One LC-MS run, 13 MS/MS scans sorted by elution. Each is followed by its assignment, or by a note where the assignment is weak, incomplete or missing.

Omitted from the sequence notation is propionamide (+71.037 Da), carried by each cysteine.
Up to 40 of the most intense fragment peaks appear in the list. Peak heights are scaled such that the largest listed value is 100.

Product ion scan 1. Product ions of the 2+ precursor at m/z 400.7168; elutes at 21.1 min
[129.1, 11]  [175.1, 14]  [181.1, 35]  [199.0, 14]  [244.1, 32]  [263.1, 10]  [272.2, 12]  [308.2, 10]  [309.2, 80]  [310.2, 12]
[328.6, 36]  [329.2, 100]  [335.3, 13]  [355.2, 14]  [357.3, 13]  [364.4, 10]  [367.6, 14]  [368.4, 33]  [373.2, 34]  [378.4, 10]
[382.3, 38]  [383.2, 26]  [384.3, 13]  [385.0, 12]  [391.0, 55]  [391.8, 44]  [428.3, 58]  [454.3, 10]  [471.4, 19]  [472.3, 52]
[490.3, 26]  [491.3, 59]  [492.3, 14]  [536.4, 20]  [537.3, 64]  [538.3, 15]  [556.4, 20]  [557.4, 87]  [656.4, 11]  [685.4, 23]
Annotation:
- y1+, 175.1
- b3+, 244.1
- y2+, 272.2
- y3+, 329.2
- b4-H2O+, 355.2
- y7++, 357.3
- b4+, 373.2
- y4+, 428.3
- b5-H2O+, 454.3
- b5+, 472.3
- y5+, 557.4
- y6+, 656.4
Best match: SGVQ(+0.98)VGPR
Confidence in the match: 99%

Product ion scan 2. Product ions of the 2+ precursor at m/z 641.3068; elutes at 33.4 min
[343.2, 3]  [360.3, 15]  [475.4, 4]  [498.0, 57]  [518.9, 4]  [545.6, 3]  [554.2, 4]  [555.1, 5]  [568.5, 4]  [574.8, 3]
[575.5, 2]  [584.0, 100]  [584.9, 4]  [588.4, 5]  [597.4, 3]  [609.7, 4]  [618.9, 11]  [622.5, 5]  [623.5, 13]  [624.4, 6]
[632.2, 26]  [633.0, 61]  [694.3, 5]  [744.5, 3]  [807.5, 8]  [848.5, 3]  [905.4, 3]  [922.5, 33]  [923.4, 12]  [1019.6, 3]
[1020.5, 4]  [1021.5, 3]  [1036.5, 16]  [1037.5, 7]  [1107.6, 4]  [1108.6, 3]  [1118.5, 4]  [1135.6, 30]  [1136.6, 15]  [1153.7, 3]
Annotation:
- y3-NH3+, 343.2
- y3+, 360.3
- y4+, 475.4
- y8++, 498.0
- y10++, 584.0
- y5+, 588.4
- prec-H2O++, 632.2
- b6+, 694.3
- y6+, 744.5
- b7+, 807.5
- b8-NH3+, 905.4
- b8+, 922.5
- b8+ 13C, 923.4
- b9-NH3+, 1019.6
- b9+, 1036.5
- b9+ 13C, 1037.5
- a10+, 1107.6
- b10-NH3+, 1118.5
- b10+, 1135.6
- b10+ 13C, 1136.6
Best match: N(+0.98)GDSYRIDNVK
Confidence in the match: 98%

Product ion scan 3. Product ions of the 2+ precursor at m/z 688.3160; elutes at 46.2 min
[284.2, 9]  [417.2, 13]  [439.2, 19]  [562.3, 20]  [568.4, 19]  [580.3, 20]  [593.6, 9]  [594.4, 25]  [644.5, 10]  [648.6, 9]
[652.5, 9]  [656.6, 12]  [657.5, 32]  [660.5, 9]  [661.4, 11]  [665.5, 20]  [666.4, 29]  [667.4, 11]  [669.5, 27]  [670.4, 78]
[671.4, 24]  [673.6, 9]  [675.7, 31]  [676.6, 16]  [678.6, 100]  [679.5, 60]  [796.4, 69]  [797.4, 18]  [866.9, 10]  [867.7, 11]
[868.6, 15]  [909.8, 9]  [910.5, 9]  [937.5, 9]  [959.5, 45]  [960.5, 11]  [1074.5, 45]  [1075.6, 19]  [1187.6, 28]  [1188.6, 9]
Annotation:
- b3-H2O+, 284.2
- b4+, 417.2
- y3+, 439.2
- b5-H2O+, 562.3
- y4+, 568.4
- b5+, 580.3
- y9++, 594.4
- y6+, 796.4
- y6+ 13C, 797.4
- b8+, 937.5
- y7+, 959.5
- y7+ 13C, 960.5
- y8+, 1074.5
- y8+ 13C, 1075.6
- y9+, 1187.6
- y9+ 13C, 1188.6
Best match: TSLDYIN(+0.98)EYEK
Confidence in the match: 95%

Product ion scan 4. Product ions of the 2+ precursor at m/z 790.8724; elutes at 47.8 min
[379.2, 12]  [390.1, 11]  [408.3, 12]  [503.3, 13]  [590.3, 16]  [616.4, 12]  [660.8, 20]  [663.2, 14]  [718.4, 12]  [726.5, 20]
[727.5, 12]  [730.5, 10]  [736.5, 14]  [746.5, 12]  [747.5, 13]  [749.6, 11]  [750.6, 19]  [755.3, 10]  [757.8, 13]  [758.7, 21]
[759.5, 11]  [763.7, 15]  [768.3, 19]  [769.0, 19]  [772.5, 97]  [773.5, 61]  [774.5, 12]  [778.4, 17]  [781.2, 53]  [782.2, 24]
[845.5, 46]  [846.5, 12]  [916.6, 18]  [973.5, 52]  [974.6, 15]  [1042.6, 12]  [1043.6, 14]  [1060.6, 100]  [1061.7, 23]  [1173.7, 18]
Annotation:
- b3-H2O+, 390.1
- b3+, 408.3
- y4+ or b4-H2O+, 503.3
- b5-H2O+, 590.3
- y5+, 616.4
- b7-H2O+, 718.4
- y13++, 726.5
- y6+, 730.5
- b7+, 736.5
- y7+, 845.5
- y7+ 13C, 846.5
- y8+, 916.6
- y9+, 973.5
- y9+ 13C, 974.6
- y10-H2O+, 1042.6
- y10-NH3+, 1043.6
- y10+, 1060.6
- y10+ 13C, 1061.7
- y11+, 1173.7
Best match: EMFISGAN(+0.98)NLQNNK
Confidence in the match: 85%
Not ruled out: EMFISGANN(+0.98)LQNNK (prob. 10%)
The site of the modification is ambiguous.

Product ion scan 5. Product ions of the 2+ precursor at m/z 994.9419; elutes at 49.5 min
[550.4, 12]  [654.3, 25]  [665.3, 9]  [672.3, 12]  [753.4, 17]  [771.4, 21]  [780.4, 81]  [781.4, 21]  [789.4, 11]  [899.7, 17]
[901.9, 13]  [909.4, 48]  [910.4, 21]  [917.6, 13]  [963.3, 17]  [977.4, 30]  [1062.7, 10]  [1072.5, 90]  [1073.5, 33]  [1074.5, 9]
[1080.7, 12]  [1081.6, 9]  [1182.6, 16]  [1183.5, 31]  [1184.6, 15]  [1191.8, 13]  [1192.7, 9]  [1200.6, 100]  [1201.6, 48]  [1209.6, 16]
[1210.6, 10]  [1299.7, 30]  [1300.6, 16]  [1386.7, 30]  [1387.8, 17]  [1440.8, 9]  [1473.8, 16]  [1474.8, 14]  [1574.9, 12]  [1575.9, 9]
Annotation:
- y4+, 550.4
- y5+, 665.3
- b8-H2O+, 771.4
- y6+, 780.4
- y6+ 13C, 781.4
- b8+, 789.4
- y15++, 901.9
- y7+, 909.4
- y7+ 13C, 910.4
- b9+, 917.6
- b10-H2O+, 1062.7
- y8+, 1072.5
- y8+ 13C, 1073.5
- b10+, 1080.7
- b10+ 13C, 1081.6
- y9-H2O+, 1182.6
- y9-NH3+, 1183.5
- y9-NH3+ 13C, 1184.6
- y9+, 1200.6
- y9+ 13C, 1201.6
- b11+, 1209.6
- b11+ 13C, 1210.6
- y10+, 1299.7
- y10+ 13C, 1300.6
- y11+, 1386.7
- y11+ 13C, 1387.8
- y12+, 1473.8
- y12+ 13C, 1474.8
- y13+, 1574.9
- y13+ 13C, 1575.9
Best match: VSIDTSSVQYEN(+0.98)DDLM(+15.99)R
Confidence in the match: 98%

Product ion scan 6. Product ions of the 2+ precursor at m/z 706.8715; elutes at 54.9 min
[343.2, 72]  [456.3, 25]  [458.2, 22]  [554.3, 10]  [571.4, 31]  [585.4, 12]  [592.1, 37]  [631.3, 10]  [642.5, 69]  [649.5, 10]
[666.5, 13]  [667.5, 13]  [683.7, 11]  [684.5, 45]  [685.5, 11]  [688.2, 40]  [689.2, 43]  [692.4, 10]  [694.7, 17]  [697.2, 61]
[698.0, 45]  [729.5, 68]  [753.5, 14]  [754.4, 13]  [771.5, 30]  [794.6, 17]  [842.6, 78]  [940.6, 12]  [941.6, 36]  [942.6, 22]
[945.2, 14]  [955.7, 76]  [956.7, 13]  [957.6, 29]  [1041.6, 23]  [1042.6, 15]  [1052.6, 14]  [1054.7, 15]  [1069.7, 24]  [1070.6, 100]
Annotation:
- y3+, 343.2
- y4+, 456.3
- b4+, 458.2
- b5-NH3+, 554.3
- b5+, 571.4
- y5+, 585.4
- y6+, 642.5
- y12++, 649.5
- b6-H2O+, 666.5
- b6+, 684.5
- b6+ 13C, 685.5
- y7+, 729.5
- b7-H2O+, 753.5
- b7+, 771.5
- y8+, 842.6
- b9-NH3+, 940.6
- y9+, 955.7
- y9+ 13C, 956.7
- b9+, 957.6
- b10-H2O+, 1052.6
- y10+, 1054.7
- b10+, 1070.6
Best match: N(+0.98)NEVILSGEIPAR
Confidence in the match: 60%
Not ruled out: NN(+0.98)EVILSGEIPAR (prob. 40%)
The site of the modification is ambiguous.

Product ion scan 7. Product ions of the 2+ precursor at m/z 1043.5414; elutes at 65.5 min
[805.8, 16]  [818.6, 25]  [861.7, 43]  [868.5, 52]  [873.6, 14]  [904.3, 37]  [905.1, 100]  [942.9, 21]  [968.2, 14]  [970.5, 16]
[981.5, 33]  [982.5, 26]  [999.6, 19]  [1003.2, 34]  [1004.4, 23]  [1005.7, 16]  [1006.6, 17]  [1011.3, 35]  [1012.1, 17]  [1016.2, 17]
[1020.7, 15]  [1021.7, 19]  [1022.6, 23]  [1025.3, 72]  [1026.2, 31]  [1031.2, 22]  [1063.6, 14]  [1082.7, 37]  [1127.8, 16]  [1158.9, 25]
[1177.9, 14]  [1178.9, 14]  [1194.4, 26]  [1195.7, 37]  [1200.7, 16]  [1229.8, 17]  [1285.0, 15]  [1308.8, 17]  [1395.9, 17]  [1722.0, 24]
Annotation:
- y16++, 861.7
- y8+, 868.5
- b8-H2O+, 873.6
- y17++, 942.9
- y9+, 981.5
- y9+ 13C, 982.5
- b9+, 1004.4
- y10+, 1082.7
- y11+, 1195.7
- b11-H2O+, 1200.7
- y12+, 1308.8
- y13+, 1395.9
- y16+, 1722.0
Best match: NSYPTQSILTITSN(+0.98)VVYGK
Confidence in the match: 80%
Not ruled out: anything else (prob. 20%)

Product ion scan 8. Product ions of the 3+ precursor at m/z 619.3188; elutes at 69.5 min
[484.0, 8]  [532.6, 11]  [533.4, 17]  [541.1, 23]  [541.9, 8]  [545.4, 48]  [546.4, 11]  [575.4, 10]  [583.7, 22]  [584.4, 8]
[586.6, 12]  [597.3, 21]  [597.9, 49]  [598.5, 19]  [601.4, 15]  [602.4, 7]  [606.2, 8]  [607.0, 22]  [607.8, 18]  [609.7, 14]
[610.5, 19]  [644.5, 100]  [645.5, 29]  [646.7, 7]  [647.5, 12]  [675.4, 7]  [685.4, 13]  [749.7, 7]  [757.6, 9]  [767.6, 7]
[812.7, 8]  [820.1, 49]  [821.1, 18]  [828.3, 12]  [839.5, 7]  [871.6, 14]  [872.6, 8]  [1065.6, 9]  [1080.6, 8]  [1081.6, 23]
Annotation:
- y5+, 545.4
- y5+ 13C, 546.4
- b10-H2O++, 597.9
- b10++, 607.0
- y6+, 644.5
- y6+ 13C, 645.5
- b11-H2O++, 647.5
- y7+, 757.6
- b7-H2O+, 839.5
- y8+, 871.6
- y8+ 13C, 872.6
Best match: EASN(+0.98)KYYQNIVGIVEK
Confidence in the match: 35%
Not ruled out: EASNKYYQN(+0.98)IVGIVEK (prob. 30%); EASNKYYQ(+0.98)NIVGIVEK (prob. 15%); anything else (prob. 20%)
The site of the modification is ambiguous.

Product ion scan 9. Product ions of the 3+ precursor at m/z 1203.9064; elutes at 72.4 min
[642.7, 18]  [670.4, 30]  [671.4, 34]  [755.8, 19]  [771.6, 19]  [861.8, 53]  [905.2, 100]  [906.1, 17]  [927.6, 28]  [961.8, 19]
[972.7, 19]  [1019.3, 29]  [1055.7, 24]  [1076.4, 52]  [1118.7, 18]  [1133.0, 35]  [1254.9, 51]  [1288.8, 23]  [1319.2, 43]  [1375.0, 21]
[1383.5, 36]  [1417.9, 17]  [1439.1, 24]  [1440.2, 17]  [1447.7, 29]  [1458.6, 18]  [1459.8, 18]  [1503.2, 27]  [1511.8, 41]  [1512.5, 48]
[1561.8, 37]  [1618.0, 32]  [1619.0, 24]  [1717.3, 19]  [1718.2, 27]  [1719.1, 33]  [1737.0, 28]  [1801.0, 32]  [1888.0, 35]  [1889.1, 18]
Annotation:
- y11++, 642.7
- y13++ or y20+++, 755.8
- y15++, 861.8
- y16++, 905.2
- y8+, 927.6
- y17++, 961.8
- y18++, 1019.3
- y9+, 1055.7
- y19++, 1076.4
- y20++, 1133.0
- y22++, 1254.9
- y23++, 1319.2
- y24-H2O++, 1375.0
- y24++, 1383.5
- y25-H2O++ or y25-NH3++, 1439.1
- y25++, 1447.7
- b12+, 1458.6
- b12+ 13C, 1459.8
- y26-H2O++, 1503.2
- y26++, 1512.5
- y27++ or b27++, 1561.8
Best match: DNEEVEQEEENLN(+0.98)DISPDIILDKPVENNQVK
Confidence in the match: 50%
Not ruled out: DNEEVEQEEENLNDISPDIILDKPVENN(+0.98)QVK (prob. 10%); DNEEVEQEEENLNDISPDIILDKPVEN(+0.98)NQVK (prob. 5%); DNEEVEQEEEN(+0.98)LNDISPDIILDKPVENNQVK (prob. 5%); anything else (prob. 30%)
The site of the modification is ambiguous.

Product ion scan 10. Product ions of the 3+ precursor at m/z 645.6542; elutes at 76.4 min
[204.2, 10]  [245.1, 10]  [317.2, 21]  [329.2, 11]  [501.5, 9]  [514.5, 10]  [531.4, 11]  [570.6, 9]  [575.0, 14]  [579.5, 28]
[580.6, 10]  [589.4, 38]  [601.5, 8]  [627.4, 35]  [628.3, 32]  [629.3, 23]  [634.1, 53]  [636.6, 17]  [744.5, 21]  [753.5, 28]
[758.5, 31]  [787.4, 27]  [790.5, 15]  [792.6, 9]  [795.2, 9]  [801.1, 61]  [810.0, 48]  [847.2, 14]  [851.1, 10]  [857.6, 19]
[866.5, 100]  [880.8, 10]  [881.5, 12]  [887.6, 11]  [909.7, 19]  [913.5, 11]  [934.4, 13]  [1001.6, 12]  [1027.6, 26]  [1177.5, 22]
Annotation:
- y2+, 204.2
- y3+, 317.2
- b4+, 329.2
- y9++, 501.5
- y5+, 531.4
- y10++, 575.0
- b12++, 589.4
- y11-H2O++, 601.5
- y6-H2O+, 627.4
- b15-H2O++, 744.5
- b15++, 753.5
- y7+, 758.5
- b9+, 787.4
- b16-H2O++, 801.1
- b16++, 810.0
- b17-H2O++, 857.6
- b17++, 866.5
- y8+, 887.6
- y18-H2O++, 909.7
- b10+, 934.4
- y9+, 1001.6
- b12+, 1177.5
Best match: VGGN(+0.98)GNESAFNELNTLLGK
Confidence in the match: 85%
Not ruled out: VGGNGN(+0.98)ESAFNELNTLLGK (prob. 5%)
The site of the modification is ambiguous.

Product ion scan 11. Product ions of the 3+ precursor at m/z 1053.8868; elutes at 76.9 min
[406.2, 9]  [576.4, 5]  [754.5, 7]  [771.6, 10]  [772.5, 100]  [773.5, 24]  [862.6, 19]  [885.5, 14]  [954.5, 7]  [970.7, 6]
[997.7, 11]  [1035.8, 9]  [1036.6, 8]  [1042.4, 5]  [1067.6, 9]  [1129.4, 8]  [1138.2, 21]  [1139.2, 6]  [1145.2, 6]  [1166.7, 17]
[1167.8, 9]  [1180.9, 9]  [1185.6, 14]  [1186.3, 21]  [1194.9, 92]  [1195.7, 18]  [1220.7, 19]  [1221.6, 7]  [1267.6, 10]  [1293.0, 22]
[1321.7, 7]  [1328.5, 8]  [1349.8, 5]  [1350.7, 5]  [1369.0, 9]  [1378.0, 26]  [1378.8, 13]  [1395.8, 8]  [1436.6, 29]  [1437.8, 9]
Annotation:
- y4+, 406.2
- y6+, 576.4
- y8-H2O+, 754.5
- y8+, 772.5
- y8+ 13C, 773.5
- b17++, 862.6
- y9+, 885.5
- b9+, 954.5
- b19++, 970.7
- y20++, 997.7
- b10+, 1067.6
- b22++, 1138.2
- b11+, 1166.7
- b23-H2O++, 1185.6
- b23++, 1194.9
- y12+, 1220.7
- y12+ 13C, 1221.6
- b12+, 1267.6
- b25++, 1293.0
- y26-H2O++, 1321.7
- b26++, 1328.5
- y13+, 1349.8
- y13+ 13C, 1350.7
- b27++, 1378.0
- b14+, 1395.8
- y14+, 1436.6
Best match: VDIGDKVVQIVTGATNISEGDYIPVAVN(+0.98)GSK
Confidence in the match: 85%
Not ruled out: anything else (prob. 15%)

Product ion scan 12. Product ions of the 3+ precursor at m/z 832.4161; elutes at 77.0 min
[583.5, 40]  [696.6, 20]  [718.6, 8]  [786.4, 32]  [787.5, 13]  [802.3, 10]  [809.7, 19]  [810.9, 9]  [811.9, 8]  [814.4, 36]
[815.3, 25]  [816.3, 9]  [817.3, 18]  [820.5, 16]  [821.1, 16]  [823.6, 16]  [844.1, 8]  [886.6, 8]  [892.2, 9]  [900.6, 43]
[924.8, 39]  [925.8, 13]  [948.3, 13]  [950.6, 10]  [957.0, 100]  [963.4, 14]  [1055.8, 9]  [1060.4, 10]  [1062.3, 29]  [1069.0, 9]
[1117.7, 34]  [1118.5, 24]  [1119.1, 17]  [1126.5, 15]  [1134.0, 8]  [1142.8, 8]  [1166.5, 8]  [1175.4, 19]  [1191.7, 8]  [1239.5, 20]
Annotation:
- y5+, 583.5
- y6+, 696.6
- b16++, 786.4
- y7+, 809.7
- b17++, 844.1
- b18++, 900.6
- y8+, 924.8
- y8+ 13C, 925.8
- b19++, 957.0
- b11+, 963.4
- y9+, 1055.8
- b21++, 1062.3
- b12+, 1126.5
- b23++, 1175.4
- b13+, 1239.5
Best match: GSGSASN(+0.98)GNTEYISNMDLIPIILK
Confidence in the match: 80%
Not ruled out: GSGSASNGN(+0.98)TEYISNMDLIPIILK (prob. 10%); anything else (prob. 10%)
The site of the modification is ambiguous.

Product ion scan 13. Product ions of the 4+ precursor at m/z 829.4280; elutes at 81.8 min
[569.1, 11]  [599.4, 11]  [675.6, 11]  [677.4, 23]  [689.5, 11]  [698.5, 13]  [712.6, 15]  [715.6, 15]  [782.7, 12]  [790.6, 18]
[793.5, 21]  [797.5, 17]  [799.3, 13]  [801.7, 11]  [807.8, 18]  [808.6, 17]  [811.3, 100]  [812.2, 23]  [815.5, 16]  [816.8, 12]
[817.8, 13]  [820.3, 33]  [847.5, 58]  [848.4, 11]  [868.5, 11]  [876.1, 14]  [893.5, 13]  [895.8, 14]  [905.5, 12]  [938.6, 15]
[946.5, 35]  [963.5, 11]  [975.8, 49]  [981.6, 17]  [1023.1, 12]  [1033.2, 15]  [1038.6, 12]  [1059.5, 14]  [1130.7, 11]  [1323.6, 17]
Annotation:
- y6+, 689.5
- y8+, 893.5
- b18++, 895.8
- b11+, 1038.6
- y12+, 1323.6
Best match: QIAINAGLEGAVIVQNVVNSEAETGFDALNEK with an M+1 precursor
Confidence in the match: 55%
Not ruled out: anything else (prob. 45%)

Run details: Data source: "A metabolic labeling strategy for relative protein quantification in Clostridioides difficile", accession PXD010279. Species of origin: Clostridioides difficile 630. Sample details: strain: 630Δerm; material: cells; extract: cytosolic protein fraction; medium: brain heart infusion (BHI) complex medium; time: late exponential phase; internal standard: 15N-labelled cells grown on 15N-CDCM. The protease here was trypsin. Instrument used: LTQ Orbitrap Velos. Fragmentation used: CID. MS2 resolution: low (0.5 m/z tolerance).